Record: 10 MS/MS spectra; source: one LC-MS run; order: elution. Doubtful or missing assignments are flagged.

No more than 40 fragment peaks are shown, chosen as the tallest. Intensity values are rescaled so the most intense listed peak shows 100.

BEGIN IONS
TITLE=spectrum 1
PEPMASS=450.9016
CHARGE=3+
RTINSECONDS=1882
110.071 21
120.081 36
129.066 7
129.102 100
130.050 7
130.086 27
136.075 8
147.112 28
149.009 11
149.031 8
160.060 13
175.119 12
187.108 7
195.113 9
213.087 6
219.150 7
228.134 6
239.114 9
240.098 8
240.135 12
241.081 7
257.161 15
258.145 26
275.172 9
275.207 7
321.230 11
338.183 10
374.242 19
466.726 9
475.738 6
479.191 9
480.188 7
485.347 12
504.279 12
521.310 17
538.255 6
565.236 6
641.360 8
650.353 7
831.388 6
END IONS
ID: K(+58.01)KEEQEFVQK, 60%; else KK(+58.01)EEQEFVQK, 10%; else other, 30%
Positional isomers that this scan does not fully resolve.
Marked peaks under the best match: imm(F) (120.08), y1-H2O (129.10), y1-NH3 (130.09), y1 (147.11), y2-H2O (257.16), y2-NH3 (258.15), y2 (275.17), y3 (374.24), y4-NH3 (504.28), y4 (521.31), y5 (650.35)

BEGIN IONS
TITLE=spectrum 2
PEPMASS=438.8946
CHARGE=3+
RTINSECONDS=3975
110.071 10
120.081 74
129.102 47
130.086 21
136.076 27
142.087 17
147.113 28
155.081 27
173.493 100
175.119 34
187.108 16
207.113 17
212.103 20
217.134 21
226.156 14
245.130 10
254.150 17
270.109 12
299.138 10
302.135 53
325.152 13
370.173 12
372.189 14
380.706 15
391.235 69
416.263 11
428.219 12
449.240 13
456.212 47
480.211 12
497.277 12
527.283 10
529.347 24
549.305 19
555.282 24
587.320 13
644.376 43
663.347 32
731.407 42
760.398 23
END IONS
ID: K(+58.01)DPGVPNSAPFK, 75%; else other, 25%
Marked peaks: imm(F) (120.08), y1-H2O (129.10), y1-NH3 (130.09), y1 (147.11), internal PG (155.08), internal PN (212.10), internal PF-CO (217.13), internal PF (245.13), internal PGV (254.15), internal DPG (270.11), internal PNS (299.14), b2 (302.14), internal PNSA (370.17), y7-NH3(2+) (372.19), y7(2+) (380.71), y3 (391.24), b4 (456.21), a5 (527.28), y5 (549.31), b5 (555.28), y6 (663.35), y7 (760.40)

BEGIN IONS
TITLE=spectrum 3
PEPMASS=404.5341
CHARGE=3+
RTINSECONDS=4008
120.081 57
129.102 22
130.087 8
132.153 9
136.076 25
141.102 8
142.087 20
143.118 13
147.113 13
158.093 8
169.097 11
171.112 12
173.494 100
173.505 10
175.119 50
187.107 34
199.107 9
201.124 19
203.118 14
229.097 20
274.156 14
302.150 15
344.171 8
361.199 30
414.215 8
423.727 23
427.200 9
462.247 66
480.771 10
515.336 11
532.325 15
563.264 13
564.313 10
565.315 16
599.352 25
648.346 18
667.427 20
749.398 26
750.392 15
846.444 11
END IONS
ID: M(+15.99)FAPTK(+58.01)TWR, 75%; else other, 25%
Marked peaks: imm(F) (120.08), y1-NH3 (158.09), y1 (175.12), b3-CH4SO (302.15), y2-NH3 (344.17), y2 (361.20), y6(2+) (423.73), y3 (462.25), y4 (648.35), y5 (749.40), y6 (846.44)

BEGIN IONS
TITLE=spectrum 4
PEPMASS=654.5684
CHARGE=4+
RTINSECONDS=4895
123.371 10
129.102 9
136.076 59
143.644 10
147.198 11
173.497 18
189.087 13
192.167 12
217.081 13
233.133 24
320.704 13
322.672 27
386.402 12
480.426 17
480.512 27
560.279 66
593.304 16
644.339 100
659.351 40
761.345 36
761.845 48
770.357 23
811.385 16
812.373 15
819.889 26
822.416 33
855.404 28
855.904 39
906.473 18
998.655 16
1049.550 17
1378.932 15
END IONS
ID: KTHIQDNHDGT(+27.99)YTVAYVPDVTGR, 10%; else KTHIQDNHDGTYT(+27.99)VAYVPDVTGR, 10%; else KT(+27.99)HIQDNHDGTYTVAYVPDVTGR, 10%; else (+27.99)-KTHIQDNHDGTYTVAYVPDVTGR, 5%; else other, 65%
Positional isomers that this scan does not fully resolve.
Marked peaks under the best match: imm(Y) (136.08), y6(2+) (322.67), y6 (644.34), b13-H2O(2+) (761.35), b13-NH3(2+) (761.85), b13(2+) (770.36), b14-NH3(2+) (811.39), b14(2+) (819.89), b15(2+) (855.40), b15(2+)+i (855.90), y8 (906.47)

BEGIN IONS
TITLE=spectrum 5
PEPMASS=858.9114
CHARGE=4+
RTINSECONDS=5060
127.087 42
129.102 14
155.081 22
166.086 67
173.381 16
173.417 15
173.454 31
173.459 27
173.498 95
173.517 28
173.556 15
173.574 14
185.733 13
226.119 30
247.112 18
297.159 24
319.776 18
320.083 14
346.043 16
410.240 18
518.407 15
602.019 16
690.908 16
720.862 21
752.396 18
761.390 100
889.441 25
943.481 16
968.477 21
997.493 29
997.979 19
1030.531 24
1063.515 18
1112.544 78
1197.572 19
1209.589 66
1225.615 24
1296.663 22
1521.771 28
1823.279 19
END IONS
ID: VM(+15.99)SNLVEHN(+0.98)GVLESEAGQPQALGSSGTC(+58.01)SSLKK, 75%; else VM(+15.99)SN(+0.98)LVEHNGVLESEAGQPQALGSSGTC(+58.01)SSLKK, 15%
Marked peaks under the best match: y1-H2O (129.10), b2 (247.11), internal PQA (297.16), y15-H2O(2+) (752.40), y15(2+) (761.39), y18(2+) (889.44), y9 (968.48), y20(2+) (997.49), y11 (1112.54), b11 (1197.57), y12 (1225.62), y13 (1296.66), y15 (1521.77)

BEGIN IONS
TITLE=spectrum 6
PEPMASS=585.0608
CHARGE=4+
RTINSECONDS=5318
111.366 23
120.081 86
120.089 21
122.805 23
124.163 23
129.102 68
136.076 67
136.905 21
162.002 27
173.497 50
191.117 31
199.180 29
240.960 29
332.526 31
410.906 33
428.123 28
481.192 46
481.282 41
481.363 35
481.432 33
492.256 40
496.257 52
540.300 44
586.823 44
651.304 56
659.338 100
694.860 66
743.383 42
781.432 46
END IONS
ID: no peptide assigned

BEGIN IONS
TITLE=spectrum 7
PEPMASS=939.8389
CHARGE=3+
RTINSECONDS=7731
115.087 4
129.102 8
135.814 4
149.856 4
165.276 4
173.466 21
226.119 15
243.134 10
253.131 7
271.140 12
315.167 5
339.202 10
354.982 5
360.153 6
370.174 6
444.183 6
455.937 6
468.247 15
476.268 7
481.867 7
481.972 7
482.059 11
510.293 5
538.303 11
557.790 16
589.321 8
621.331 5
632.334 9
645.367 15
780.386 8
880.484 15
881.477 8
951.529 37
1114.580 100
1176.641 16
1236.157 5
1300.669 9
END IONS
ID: (+27.99)-GGKPGLTIQAPQLEVSVPSANIEGLEGK, 40%; else other, 60%
Marked peaks: y1-H2O (129.10), internal PQ (226.12), internal LE (243.13), b3-H2O (253.13), b3 (271.14), y3-H2O (315.17), internal PQL (339.20), internal PSAN (370.17), internal PQLE (468.25), b10(2+) (476.27), b6 (538.30), y11(2+) (557.79), b7-H2O (621.33), y6 (632.33), b13(2+) (645.37), b9 (880.48), b10 (951.53), y11 (1114.58), b12 (1176.64), y13 (1300.67)

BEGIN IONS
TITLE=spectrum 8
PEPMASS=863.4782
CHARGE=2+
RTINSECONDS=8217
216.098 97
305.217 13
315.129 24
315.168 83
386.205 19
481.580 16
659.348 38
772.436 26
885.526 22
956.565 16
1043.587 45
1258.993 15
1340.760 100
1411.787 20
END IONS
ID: SQVAPSLSALIGEAVGAR, 90%
Elemental formula: C74H128N22O25
Calculated monoisotopic mass: 1724.9421 Da
Error: -0.1 ppm
Intensity explained: 87%
Marked peaks: b2 (216.10), b3 (315.17), b4 (386.21), y7 (659.35), y8 (772.44), y9 (885.53), y10 (956.57), y11 (1043.59), y14 (1340.76), y15 (1411.79)

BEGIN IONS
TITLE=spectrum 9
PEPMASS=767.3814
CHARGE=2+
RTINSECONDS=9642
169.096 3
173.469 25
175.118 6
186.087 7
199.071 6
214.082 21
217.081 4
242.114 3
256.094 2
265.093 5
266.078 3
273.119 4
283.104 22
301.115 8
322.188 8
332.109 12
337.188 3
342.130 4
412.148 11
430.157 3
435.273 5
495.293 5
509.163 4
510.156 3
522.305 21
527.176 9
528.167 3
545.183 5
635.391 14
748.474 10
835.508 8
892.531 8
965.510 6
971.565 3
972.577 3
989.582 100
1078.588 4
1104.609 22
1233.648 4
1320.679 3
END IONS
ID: (+27.99)-GQSEDPGSLLSLFR, 80%; else other, 20%
Marked peaks: y1 (175.12), a2 (186.09), internal SE-H2O (199.07), b2 (214.08), internal SE (217.08), internal PGS (242.11), a3 (273.12), b3-H2O (283.10), b3 (301.12), y2 (322.19), internal SED (332.11), internal EDP (342.13), b4-H2O (412.15), b4 (430.16), y3 (435.27), y9(2+) (495.29), y4 (522.31), b5-H2O (527.18), b5 (545.18), y5 (635.39), y6 (748.47), y7 (835.51), y8 (892.53), y9-H2O (971.57), y9 (989.58), y10 (1104.61), y11 (1233.65), y12 (1320.68)

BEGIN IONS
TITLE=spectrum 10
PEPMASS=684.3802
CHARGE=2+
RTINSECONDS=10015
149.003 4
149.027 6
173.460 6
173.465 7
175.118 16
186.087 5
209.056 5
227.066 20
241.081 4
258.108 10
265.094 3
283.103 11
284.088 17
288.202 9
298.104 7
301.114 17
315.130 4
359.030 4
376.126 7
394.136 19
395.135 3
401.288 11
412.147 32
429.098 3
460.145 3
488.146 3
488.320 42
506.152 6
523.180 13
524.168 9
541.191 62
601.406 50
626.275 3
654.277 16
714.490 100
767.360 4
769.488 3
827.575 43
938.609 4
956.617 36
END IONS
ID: EN(-17.03)GQEILLSLIR, 70%; else other, 30%
Marked peaks: y1 (175.12), internal GQ (186.09), b2-H2O (209.06), b2 (227.07), internal QE (258.11), internal N(-17.03)GQ (283.10), b3 (284.09), y2 (288.20), internal GQE (315.13), b4-H2O (394.14), y3 (401.29), b4 (412.15), y4 (488.32), b5-H2O (523.18), b5-NH3 (524.17), b5 (541.19), y5 (601.41), b6 (654.28), y6 (714.49), b7 (767.36), y7 (827.58), y8-H2O (938.61), y8 (956.62)

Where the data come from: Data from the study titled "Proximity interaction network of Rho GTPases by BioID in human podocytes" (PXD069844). Biological source: Homo sapiens. Doxycycline-induced BirA-Rho GTPase, 50 uM biotin 16 h, RIPA lysis, streptavidin pulldown, gel stacking band, trypsin digestion, nanoLC 3 h gradient, Orbitrap Fusion HCD, Mascot search. Conditions of this sample: material: immortalized podocytes, streptavidin pulldown. The digest was prepared with trypsin. Instrument for these spectra: Orbitrap Fusion.